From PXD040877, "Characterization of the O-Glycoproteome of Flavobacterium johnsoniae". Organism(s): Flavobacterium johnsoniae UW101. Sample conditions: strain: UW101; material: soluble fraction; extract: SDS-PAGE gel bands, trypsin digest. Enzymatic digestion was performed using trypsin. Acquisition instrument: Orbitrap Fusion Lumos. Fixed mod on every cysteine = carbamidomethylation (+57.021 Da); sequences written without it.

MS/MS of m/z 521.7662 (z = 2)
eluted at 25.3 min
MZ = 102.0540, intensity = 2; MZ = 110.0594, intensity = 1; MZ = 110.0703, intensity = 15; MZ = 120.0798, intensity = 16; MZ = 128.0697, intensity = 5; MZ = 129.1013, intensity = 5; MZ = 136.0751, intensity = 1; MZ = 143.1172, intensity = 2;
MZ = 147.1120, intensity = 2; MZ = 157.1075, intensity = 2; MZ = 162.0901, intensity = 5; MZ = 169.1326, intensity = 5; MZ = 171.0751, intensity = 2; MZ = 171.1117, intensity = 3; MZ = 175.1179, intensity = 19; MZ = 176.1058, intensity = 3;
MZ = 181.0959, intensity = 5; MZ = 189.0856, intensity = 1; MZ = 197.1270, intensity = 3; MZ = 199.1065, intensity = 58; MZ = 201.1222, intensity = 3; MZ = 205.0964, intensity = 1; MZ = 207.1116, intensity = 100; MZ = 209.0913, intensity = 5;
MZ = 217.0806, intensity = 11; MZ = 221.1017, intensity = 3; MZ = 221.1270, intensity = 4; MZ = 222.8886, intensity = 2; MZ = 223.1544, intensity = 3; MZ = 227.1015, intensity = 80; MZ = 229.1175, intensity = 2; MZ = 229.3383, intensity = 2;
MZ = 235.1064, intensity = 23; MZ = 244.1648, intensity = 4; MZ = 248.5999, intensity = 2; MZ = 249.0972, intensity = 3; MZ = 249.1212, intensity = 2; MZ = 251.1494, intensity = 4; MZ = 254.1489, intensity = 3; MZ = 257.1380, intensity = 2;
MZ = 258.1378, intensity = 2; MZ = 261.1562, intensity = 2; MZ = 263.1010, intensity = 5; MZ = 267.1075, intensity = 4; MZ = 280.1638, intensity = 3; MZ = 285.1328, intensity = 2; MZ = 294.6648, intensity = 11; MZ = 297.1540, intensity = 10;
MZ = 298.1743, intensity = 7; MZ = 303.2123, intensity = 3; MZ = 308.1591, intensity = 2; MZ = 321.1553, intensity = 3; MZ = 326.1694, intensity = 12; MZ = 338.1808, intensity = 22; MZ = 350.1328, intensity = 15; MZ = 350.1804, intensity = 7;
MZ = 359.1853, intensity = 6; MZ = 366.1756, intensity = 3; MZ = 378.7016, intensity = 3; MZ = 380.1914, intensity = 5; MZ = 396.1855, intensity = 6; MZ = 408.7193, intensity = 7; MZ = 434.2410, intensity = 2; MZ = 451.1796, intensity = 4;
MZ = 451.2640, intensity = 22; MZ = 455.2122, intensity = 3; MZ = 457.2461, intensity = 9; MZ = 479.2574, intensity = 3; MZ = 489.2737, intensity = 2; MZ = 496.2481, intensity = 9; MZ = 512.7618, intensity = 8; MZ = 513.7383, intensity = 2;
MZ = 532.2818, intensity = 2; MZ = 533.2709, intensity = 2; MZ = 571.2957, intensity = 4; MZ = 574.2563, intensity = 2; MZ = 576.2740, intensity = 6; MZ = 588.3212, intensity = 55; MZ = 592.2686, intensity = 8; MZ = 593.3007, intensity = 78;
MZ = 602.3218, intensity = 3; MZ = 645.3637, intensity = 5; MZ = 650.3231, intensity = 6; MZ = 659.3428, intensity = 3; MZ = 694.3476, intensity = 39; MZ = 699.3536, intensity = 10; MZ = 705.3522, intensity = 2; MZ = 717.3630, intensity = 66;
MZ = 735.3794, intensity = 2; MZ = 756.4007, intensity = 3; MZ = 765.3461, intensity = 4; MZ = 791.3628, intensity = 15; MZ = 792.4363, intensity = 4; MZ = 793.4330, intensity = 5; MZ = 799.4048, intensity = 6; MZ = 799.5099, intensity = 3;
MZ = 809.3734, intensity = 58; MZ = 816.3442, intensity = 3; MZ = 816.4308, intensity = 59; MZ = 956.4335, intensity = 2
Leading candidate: no peptide assigned
Neutral mass: 1041.518 Da